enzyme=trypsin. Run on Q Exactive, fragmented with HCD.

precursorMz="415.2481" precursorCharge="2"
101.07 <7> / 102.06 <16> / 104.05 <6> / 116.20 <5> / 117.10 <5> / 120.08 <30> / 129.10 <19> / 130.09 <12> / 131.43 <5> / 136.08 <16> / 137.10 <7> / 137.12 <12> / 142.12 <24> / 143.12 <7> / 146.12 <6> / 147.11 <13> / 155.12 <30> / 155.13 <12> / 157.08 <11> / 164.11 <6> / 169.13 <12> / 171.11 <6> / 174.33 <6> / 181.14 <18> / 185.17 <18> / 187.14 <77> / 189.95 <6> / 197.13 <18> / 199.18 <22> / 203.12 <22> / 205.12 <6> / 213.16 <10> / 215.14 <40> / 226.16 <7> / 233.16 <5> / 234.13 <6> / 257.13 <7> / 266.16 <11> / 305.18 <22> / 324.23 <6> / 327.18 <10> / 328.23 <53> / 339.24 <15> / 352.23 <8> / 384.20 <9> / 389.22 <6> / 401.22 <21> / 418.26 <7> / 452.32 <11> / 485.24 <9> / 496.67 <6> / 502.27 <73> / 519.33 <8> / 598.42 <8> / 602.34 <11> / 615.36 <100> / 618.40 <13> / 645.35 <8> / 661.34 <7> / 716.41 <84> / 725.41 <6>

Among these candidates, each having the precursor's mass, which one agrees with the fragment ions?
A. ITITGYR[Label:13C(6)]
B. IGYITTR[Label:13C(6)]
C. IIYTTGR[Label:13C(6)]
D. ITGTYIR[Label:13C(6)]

Option A: ITITGYR[Label:13C(6)]. How many b and y ions does each candidate match? 6 for A, 3 for B, 2 for C and 4 for D.

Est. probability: 0.99
What each peak is: 181.14 (y1 +R[Label:13C(6)]), 401.22 (y3 +GY), 502.27 (y4 +T), 615.36 (y5 +I), 716.41 (y6 +T), 215.14 (b2 +IT), 164.11 (y1-NH3), 327.18 (y2-NH3), 384.20 (y3-NH3), 485.24 (y4-NH3), 197.13 (b2-H2O), 187.14 (a2), 136.08 (imm. Y)